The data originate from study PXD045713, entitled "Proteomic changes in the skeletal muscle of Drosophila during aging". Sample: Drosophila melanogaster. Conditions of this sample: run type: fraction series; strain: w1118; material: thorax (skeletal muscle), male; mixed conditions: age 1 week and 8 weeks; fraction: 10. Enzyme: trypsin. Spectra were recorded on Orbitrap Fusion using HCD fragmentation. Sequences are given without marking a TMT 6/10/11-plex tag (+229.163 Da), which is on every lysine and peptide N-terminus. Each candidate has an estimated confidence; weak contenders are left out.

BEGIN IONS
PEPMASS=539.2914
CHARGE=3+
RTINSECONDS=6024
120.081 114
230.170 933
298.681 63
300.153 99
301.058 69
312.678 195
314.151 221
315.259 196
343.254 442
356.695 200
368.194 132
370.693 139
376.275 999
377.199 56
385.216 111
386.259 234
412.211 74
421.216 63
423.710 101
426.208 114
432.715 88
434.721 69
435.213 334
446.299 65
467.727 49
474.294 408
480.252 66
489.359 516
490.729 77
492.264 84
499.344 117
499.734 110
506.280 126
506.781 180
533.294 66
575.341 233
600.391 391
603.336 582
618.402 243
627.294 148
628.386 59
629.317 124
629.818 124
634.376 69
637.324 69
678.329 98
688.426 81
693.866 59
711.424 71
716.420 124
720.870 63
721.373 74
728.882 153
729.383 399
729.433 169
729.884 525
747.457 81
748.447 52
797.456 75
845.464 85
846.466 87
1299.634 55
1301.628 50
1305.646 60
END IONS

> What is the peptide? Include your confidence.
1. FSEEFEELK, good, 95%

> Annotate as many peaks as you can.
{"y1": 376.28, "y2": 489.36, "y3": 618.40, "y4": 747.46, "y3-H2O": 600.39, "y4-H2O": 729.43, "p-H2O+++": 533.29, "immonium F": 120.08, "tag ion": 230.17}